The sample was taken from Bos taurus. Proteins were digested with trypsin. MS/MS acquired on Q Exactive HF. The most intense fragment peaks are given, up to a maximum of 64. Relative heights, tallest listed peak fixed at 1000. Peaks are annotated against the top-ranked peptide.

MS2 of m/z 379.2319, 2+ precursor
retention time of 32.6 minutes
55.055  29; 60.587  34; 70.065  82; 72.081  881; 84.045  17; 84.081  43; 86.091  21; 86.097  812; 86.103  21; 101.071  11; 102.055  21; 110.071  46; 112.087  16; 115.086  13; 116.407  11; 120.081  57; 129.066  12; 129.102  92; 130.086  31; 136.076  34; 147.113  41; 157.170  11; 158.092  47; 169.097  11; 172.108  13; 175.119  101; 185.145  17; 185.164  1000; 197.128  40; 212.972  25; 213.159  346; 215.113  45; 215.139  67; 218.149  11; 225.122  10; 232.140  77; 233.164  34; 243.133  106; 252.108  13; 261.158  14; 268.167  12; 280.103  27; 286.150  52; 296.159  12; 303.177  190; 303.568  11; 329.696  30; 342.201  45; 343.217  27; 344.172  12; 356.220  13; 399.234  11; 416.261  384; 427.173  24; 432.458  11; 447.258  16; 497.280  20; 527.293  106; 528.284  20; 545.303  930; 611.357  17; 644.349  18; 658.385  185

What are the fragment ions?
* 175.119 = y1 +R
* 232.140 = y2 +G
* 303.177 = y3 +A
* 416.261 = y4 +L
* 545.303 = y5 +E
* 658.385 = y6 +L
* 329.696 = y6(2+)
* 213.159 = b2 +VL
* 342.201 = b3 +E
* 158.092 = y1-NH3
* 215.113 = y2-NH3
* 286.150 = y3-NH3
* 399.234 = y4-NH3
* 527.293 = y5-H2O
* 185.164 = a2
* 101.071 = int AG-CO
* 129.066 = int AG
* 215.139 = int LE-CO
* 225.122 = int LE-H2O
* 243.133 = int LE
* 356.220 = int LEL
* 72.081 = Imm-V
* 84.045 = Imm-E-H2O
* 86.097 = Imm-L/I
* 102.055 = Imm-E
* 112.087 = Imm-R-NH3

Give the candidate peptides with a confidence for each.
VLELAGR
Confidence: 0.99
Alternatives: none

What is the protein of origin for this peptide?
Glutamine amidotransferase class 1 domain containing 3 (GATD3, F6Q0E0), residues 440 to 446 (other genes whose proteins hold it: 1).

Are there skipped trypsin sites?
Missed sites: 0.

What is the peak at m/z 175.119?
For m/z 175.119, the assignment is y1: the last residue (R), charge 1+.

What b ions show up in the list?
b2 and b3.